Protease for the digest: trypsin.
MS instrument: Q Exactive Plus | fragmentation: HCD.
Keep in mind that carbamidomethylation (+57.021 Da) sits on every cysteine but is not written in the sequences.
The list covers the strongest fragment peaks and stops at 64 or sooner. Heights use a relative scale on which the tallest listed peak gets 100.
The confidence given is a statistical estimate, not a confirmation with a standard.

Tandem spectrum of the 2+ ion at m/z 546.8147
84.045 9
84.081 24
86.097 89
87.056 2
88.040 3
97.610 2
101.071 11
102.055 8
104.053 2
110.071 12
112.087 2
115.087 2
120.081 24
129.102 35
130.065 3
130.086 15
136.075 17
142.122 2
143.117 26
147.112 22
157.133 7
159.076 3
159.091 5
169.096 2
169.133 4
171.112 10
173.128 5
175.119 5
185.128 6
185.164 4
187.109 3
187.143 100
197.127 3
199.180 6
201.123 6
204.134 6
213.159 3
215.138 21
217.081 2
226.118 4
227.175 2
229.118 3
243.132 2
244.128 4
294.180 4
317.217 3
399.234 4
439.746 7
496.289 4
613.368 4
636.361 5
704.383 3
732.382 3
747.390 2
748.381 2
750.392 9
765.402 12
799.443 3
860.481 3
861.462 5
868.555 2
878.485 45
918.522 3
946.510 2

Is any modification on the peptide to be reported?
No, none.

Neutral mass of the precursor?
It is 1091.615 Da, since (m/z − 1.00728) × 2 gives that value.

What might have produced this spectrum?
TILERWFK
Confidence: 0.99

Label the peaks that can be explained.
84.045 imm(E-H2O); 84.081 imm(K-NH3); 86.097 imm(L/I); 102.055 imm(E); 112.087 imm(R-NH3); 120.081 imm(F); 129.102 y1-H2O; 130.086 y1-NH3; 147.112 y1; 159.091 imm(W); 187.143 a2; 197.127 b2-H2O; 199.180 int IL-CO; 215.138 b2; 227.175 int IL; 243.132 int LE; 294.180 y2; 399.234 int LER; 439.746 y6^2+; 496.289 y7^2+; 613.368 b5; 636.361 y4; 747.390 y5-H2O; 748.381 y5-NH3; 765.402 y5; 799.443 b6; 860.481 y6-H2O; 861.462 y6-NH3; 878.485 y6; 918.522 a7; 946.510 b7

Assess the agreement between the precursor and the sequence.
The calculated m/z comes out at 546.8137, for an error of +1.9 ppm.

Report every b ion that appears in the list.
b2, b5, b6 and b7.

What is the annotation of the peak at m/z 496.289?
m/z 496.289 is labelled y7^2+, which refers to the last 7 residues (ILERWFK), charge 2+.

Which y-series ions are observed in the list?
y1, y2, y4, y5, y6 and y7.